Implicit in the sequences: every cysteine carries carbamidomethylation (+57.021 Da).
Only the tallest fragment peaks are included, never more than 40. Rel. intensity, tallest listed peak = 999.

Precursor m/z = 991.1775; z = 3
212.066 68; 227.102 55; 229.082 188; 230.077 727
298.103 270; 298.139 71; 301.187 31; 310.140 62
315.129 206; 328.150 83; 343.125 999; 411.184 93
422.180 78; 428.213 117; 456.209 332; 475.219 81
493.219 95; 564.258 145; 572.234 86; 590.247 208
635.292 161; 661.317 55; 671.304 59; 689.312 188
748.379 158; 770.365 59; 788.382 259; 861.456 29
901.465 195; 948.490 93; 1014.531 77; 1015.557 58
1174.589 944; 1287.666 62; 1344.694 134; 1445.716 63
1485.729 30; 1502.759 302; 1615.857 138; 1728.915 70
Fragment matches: 422.18 is y3 +CSR, 493.22 is y4 +A, 564.26 is y5 +A, 635.29 is y6 +A, 748.38 is y7 +L, 861.46 is y8 +I, 948.49 is y9 +S, 1174.59 is y11 +PE, 1287.67 is y12 +L, 1344.69 is y13 +G, 1502.76 is y15 +GT, 1615.86 is y16 +I, 1728.92 is y17 +I, 229.08 is b2 +(+42.01)-AD, 343.13 is b3 +N, 456.21 is b4 +L, 1485.73 is y15-17, 315.13 is a3, 428.21 is a4, 227.10 is int. PE, 230.08 is int. DN, 310.14 is int. PTE-18, 328.15 is int. PTE, 475.22 is int. PTEF, 590.25 is int. PTEFD, 689.31 is int. PTEFDV
Hits: {"(+42.01)-ADNLPTEFDVVIIGTGLPESILAAACSR": "almost certain, 99%"}
Calculated monoisotopic mass: 2970.5008 Da; Intensity explained: 80%; Bonds covered: 16 of 27; Species: Homo sapiens; Neutral mass: 2970.511 Da

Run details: Sample: Homo sapiens. Experimental condition: material: cell line; strain: OVKATE. The digest was prepared with trypsin. Method used for fragmentation: HCD.